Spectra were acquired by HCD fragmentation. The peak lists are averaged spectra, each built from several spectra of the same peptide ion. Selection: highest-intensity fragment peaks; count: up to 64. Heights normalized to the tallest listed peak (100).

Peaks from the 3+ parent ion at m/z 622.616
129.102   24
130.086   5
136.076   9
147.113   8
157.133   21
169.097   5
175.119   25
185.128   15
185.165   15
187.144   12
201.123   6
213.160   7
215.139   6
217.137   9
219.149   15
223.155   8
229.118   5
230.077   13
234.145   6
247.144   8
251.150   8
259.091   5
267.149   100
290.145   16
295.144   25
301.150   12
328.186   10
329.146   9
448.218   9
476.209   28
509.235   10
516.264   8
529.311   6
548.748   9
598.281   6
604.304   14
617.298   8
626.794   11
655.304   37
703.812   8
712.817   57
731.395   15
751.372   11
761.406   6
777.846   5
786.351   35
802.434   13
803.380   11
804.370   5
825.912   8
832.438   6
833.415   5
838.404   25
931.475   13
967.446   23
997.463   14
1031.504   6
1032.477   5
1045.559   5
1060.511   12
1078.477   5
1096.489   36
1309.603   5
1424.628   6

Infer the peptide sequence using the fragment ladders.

The uncharged mass of the precursor at m/z 622.616 (3+) is 1864.826 Da.

y ions: C-terminus first, starting mass water plus a proton (19.018):
y1 175.119: +156.101 = R
y2 290.145: +115.026 = D
y 476.209: +186.064 = a gap consistent with W, or A + D, or E + G
y 604.304: +128.095 = K
y 751.372: +147.068 = F
y 838.404: +87.032 = S
y 967.446: +129.042 = E
y 1096.489: +129.043 = E
y 1309.603: +213.114 = a gap consistent with G + R, or N + V
y 1424.628: +115.025 = a mass that would fit D
Gap between the last y ion and the whole peptide (MH+): 441.21 = a gap, not read here

These steps get as far as {441.21}{115.025}{213.114}EESFK{186.064}DR, leaving the gaps open.

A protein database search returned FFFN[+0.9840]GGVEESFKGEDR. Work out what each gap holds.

FFF weighs 441.205, for the gap of 441.21.
N[+0.9840] weighs 115.027, for the gap of 115.025.
GGV weighs 213.111, for the gap of 213.114.
GE weighs 186.064, for the gap of 186.064.
Its calculated mass is 1864.827 Da, and the precursor gives 1864.826.

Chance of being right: 99%
Identified fragments: 175.119 [y1]; 290.145 [y2]; 476.209 [y4]; 604.304 [y5]; 751.372 [y6]; 838.404 [y7]; 967.446 [y8]; 1096.489 [y9]; 548.748 [y9 2+]; 598.281 [y10 2+]; 626.794 [y11 2+]; 1309.603 [y12]; 655.304 [y12 2+]; 1424.628 [y13]; 712.817 [y13 2+]; 786.351 [y14 2+]; 295.144 [b2]; 1078.477 [y9-H2O]; 703.812 [y13-H2O 2+]; 777.846 [y14-NH3 2+]; 267.149 [a2]; 201.123 [VE-CO internal]; 229.118 [VE internal]; 230.077 [N[+0.9840]GG internal]; 259.091 [EE internal]; 329.146 [N[+0.9840]GGV internal]